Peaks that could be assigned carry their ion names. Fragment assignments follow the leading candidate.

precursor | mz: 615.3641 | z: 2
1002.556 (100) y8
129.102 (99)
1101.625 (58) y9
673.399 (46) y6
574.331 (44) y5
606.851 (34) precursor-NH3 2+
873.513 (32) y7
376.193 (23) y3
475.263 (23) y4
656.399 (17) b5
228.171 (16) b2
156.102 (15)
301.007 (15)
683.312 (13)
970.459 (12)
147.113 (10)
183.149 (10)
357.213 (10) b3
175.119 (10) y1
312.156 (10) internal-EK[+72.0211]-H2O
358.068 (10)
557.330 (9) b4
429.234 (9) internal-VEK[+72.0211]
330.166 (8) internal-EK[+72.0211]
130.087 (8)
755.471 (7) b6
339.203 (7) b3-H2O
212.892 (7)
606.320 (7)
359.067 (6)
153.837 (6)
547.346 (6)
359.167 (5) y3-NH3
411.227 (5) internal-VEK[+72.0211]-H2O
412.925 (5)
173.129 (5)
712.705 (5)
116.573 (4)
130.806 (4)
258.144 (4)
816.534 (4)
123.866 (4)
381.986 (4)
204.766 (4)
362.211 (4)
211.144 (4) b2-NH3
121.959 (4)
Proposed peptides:
* KVEK[+72.0211]VVVSNR | 90%
Modified residues: lactylation on K4
Error: -0.2 ppm
Bond coverage: 8 of 9
Order not shown by the fragments: S8-N9

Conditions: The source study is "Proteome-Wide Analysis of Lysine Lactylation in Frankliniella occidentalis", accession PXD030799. The sample comes from Frankliniella sp. BIOUG14947-G11. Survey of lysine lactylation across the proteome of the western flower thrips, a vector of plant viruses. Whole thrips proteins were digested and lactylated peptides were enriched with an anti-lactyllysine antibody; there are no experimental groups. Sample details: material: whole insect; extract: anti-lactyllysine immunoaffinity enrichment. Proteolysis: trypsin. Note that the data were acquired on Q Exactive HF with HCD fragmentation.